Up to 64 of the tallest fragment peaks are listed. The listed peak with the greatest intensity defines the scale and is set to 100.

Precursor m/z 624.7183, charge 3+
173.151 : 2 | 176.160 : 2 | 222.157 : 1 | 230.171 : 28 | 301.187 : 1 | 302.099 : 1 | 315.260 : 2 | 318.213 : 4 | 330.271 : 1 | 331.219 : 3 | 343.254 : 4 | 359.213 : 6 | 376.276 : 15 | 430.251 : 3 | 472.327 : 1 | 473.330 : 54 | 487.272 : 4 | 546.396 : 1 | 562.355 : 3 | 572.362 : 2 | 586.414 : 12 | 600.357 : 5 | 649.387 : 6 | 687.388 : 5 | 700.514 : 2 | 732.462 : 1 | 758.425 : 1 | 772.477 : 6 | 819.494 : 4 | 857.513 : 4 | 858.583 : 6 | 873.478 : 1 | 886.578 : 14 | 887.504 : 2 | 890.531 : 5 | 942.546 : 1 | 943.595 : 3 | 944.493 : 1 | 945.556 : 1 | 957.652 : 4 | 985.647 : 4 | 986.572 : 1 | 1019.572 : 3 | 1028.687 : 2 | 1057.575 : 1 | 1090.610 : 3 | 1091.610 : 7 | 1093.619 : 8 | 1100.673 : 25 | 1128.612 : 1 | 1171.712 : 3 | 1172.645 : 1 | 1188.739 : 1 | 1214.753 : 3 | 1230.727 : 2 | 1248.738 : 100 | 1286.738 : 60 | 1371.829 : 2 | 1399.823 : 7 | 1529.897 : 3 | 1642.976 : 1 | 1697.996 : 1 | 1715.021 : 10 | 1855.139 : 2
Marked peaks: 376.276 is y1 +K(tmt), 473.330 is y2 +P, 586.414 is y3 +I, 772.477 is y5 +AD, 887.504 is y6 +D, 986.572 is y7 +V, 1172.645 is y9 +GE, 1529.897 is y10 +K(tmt), 343.254 is b1 +(tmt)-I, 700.514 is b2 +K(tmt), 886.578 is b4 +GE, 985.647 is b5 +V, 1100.673 is b6 +D, 1171.712 is b7 +A, 1286.738 is b8 +D, 1399.823 is b9 +I, 315.260 is a1, 858.583 is a4, 957.652 is a5, 1371.829 is a9, 302.099 is internal DAD, 230.171 is whole tag
Best match: (tmt)-IK(tmt)GEVDADIPK(tmt) [99%]
Monoisotopic mass: 1871.1336 Da
From protein: AHNAK nucleoprotein (AHNAK, A0A8C0MJ24)
Residues: 2648-2658
Taxon: Canis lupus

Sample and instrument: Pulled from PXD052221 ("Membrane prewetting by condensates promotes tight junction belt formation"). Derived from Canis lupus familiaris. APEX2 biotin-phenol labelling, SP3 digestion with trypsin, TMT10plex labelling, high-pH fractionation into 6 fractions, nanoLC on Orbitrap Fusion Lumos, data-dependent acquisition. Recorded for this sample: strain: MDCK-II. Cleaved with trypsin. Spectra from Orbitrap Fusion Lumos.